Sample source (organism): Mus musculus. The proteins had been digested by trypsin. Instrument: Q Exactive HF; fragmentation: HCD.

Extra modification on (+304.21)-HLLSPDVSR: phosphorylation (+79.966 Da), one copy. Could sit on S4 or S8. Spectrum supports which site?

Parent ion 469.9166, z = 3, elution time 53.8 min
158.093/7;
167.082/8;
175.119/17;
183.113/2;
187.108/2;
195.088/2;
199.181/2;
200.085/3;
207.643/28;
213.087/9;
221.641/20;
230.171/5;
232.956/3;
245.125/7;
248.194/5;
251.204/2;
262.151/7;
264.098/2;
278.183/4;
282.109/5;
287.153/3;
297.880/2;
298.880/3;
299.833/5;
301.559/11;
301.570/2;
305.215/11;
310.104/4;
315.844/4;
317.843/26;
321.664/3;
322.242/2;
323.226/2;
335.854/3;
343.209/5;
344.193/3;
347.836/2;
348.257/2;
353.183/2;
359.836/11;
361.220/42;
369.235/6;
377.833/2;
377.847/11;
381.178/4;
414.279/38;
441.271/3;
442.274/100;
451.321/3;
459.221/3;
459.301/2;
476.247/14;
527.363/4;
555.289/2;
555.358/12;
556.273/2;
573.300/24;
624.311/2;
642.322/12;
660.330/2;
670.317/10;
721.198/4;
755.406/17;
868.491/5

y3 at 361.220, y4 at 476.247 and y5 at 573.300 can be matched with the modification on S4, but not with it on S8. Position of the modification: S4. Written out: (+304.21)-HLLS(+79.97)PDVSR.

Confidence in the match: 99%
Peak identities: y1 at 175.119, y2 at 262.151, y3 at 361.220, y4 at 476.247, y5 at 573.300, y5^2 at 287.153, b1 at 442.274, b1^2 at 221.641, b2 at 555.358, b2^2 at 278.183, y1-NH3 at 158.093, y2-NH3 at 245.125, y3-H2O at 343.209, y3-NH3 at 344.193, y4-NH3 at 459.221, y5-H2O at 555.289, y5-NH3 at 556.273, y6-H3PO4 at 642.322, y6-H3PO4^2 at 321.664, y7-H3PO4 at 755.406, y8-H3PO4 at 868.491, b4-H3PO4^2 at 369.235, a1 at 414.279, a2 at 527.363, int VS at 187.108, int PD at 213.087, whole tag at 305.215